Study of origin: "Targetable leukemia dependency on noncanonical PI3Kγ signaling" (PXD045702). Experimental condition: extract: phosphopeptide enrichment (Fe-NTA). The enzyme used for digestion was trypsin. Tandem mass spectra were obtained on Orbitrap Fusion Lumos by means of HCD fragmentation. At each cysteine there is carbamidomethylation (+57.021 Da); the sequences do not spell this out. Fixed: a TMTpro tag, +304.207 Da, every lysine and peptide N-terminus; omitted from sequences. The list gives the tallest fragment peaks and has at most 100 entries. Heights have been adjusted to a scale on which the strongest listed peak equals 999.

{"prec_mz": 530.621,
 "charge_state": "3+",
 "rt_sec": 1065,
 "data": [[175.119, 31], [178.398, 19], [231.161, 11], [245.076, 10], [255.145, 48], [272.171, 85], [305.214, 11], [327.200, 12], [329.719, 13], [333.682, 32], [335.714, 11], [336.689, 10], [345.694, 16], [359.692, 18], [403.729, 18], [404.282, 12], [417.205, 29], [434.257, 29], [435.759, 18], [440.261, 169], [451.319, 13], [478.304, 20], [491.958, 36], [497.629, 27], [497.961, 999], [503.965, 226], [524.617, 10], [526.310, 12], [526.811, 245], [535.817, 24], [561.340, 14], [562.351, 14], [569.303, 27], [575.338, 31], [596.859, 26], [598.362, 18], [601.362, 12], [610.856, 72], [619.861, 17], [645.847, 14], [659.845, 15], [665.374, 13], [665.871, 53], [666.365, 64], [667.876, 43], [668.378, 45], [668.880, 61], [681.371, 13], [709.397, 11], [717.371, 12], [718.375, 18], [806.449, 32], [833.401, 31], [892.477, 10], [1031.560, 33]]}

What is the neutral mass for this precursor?
Multiplying (m/z − 1.00728) by 3 gives a neutral mass of 1588.841 Da.

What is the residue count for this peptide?
The peptide has 12 residues.

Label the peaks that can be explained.
y1 175.119, b1 2+ 231.161, y2-NH3 255.145, y2 272.171, cleaved tag 305.214, y8-H3PO4 2+ 403.729, b6 2+ 435.759, y4 440.261, precursor-H3PO4 3+ 497.961, precursor-H2O 3+ 524.617, b8-H3PO4 2+ 526.811, b9-H3PO4 2+ 575.338, b3-NH3 598.362, b10-H3PO4 2+ 610.856, b10 2+ 659.845, y7-H3PO4 709.397, y8-H3PO4 806.449, y11-H3PO4 1031.560

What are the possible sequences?
RPGAPSLS[Phospho]PAPR 95%; RPGAPS[Phospho]LSPAPR 5%
The doubt is over which residue is modified.